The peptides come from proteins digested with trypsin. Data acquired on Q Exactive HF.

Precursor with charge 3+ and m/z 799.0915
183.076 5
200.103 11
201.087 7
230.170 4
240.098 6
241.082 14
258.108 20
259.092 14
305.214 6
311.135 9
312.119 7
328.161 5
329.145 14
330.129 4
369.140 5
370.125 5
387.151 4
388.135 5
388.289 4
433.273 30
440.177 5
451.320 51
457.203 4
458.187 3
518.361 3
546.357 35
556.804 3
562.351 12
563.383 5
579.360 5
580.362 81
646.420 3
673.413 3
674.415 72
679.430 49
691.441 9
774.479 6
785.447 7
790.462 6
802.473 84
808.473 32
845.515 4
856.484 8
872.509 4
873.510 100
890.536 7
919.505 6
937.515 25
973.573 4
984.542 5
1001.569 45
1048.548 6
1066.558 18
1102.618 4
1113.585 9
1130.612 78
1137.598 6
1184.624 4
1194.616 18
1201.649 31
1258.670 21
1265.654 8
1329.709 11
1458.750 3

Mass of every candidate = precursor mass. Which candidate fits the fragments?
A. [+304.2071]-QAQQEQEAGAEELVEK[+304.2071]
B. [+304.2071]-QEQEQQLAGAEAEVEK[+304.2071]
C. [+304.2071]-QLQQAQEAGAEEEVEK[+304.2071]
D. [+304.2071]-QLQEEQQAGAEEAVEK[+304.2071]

The answer is [+304.2071]-QLQQAQEAGAEEEVEK[+304.2071], option C. A count of matched b and y ions gives 4 for A, 5 for B, 20 for C and 6 for D.

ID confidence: high
Marked peaks: 873.51 b5, 802.47 b4, 580.36 y2, 1130.61 b7, 674.42 b3, 451.32 y1, 679.43 y3, 1001.57 b6, 546.36 b2, 808.47 y4, 1201.65 b8, 433.27 b1, 937.52 y5, 1258.67 b9, 258.11 internal QE, 1194.62 y8, 1066.56 y6, 241.08 internal EE-H2O, 259.09 internal EE, 329.15 internal AQE, 562.35 y2-H2O, 200.10 internal QA, 1329.71 b10, 311.14 internal AQE-H2O, 1113.59 b7-NH3, 856.48 b5-NH3, 1265.65 y9, 201.09 internal EA, 312.12 internal AEE-H2O, 785.45 b4-NH3, 790.46 y4-H2O, 774.48 a4, 305.21 tag ion, 1137.60 y7, 240.10 internal QE-H2O, 1048.55 y6-H2O, 919.51 y5-H2O, 328.16 internal QQA, 388.14 internal EEE, 183.08 internal EA-H2O, 984.54 b6-NH3, 370.13 internal EEE-H2O, 973.57 a6, 845.52 a5, 1184.62 b8-NH3, 387.15 internal GAEE, 1102.62 a7, 330.13 internal AEE, 457.20 internal QAQE, 1458.75 b11, 646.42 a3, 518.36 a2